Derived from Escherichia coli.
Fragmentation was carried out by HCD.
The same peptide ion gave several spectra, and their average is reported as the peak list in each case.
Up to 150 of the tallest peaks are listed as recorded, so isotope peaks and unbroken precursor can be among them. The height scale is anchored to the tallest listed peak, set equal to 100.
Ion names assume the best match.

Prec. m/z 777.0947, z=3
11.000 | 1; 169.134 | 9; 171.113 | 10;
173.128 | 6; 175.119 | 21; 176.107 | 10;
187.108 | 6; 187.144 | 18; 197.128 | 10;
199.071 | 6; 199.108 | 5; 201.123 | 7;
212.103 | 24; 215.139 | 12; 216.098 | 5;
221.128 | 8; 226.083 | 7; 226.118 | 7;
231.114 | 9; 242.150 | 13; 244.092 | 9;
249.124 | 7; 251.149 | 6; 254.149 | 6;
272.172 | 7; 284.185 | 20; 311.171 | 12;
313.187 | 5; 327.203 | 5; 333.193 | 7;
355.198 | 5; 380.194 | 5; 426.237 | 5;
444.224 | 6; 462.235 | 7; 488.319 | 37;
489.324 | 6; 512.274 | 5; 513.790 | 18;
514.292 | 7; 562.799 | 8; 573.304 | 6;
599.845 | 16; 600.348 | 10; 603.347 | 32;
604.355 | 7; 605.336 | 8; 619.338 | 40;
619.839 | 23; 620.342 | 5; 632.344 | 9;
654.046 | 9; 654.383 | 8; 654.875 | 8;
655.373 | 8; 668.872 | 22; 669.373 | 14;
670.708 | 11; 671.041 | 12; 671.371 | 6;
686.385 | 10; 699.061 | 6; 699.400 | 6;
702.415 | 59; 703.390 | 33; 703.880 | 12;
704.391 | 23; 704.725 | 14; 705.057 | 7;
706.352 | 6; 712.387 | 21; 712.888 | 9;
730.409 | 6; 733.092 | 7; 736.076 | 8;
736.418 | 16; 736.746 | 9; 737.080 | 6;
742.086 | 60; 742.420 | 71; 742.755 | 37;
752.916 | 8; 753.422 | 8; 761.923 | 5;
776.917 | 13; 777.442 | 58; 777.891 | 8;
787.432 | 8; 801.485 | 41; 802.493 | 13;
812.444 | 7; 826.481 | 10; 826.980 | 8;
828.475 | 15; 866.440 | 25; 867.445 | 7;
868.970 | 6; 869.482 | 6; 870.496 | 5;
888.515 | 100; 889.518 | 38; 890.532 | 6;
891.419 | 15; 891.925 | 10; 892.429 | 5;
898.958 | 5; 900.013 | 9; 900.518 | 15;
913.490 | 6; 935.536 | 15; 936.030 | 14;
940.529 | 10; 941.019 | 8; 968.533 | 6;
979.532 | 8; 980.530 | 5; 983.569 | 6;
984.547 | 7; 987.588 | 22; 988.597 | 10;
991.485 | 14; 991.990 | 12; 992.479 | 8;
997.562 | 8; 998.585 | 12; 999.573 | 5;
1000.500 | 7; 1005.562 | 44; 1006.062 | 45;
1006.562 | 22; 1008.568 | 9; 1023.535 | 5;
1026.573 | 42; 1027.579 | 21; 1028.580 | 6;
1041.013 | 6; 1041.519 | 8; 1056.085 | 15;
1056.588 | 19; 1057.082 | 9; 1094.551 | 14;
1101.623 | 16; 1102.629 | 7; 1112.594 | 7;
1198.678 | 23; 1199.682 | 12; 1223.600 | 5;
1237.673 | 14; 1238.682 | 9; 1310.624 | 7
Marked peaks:
- y1, 175.119
- y4, 488.319
- y5, 603.347
- y6, 702.415
- y7, 801.485
- y8, 888.515
- y9, 987.588
- y10, 1101.623
- y11, 1198.678
- y11²⁺, 599.845
- y15²⁺, 826.481
- y16²⁺, 900.013
- y17²⁺, 935.536
- b2, 215.139
- b2-H2O, 197.128
- b3-H2O, 254.149
- b13-H2O²⁺, 712.387
- a2, 187.144
- int PNV, 311.171
- y4 isotope, 489.324
- y11²⁺ isotope, 600.348
- y5 isotope, 604.355
- b13-H2O²⁺ isotope, 712.888
- y7 isotope, 802.493
- y15²⁺ isotope, 826.980
- y8 isotope, 889.518
- y8 2nd isotope, 890.532
- y16²⁺ isotope, 900.518
- y17²⁺ isotope, 936.030
- y9 isotope, 988.597
- y10 isotope, 1102.629
- y11 isotope, 1199.682
First choice: LTGM(cam)AFRVPTPNVSVVDLTVR (about even, 60%); (cam)-LTGMAFRVPTPNVSVVDLTVR (less likely, 35%)
Protein's organism: Escherichia coli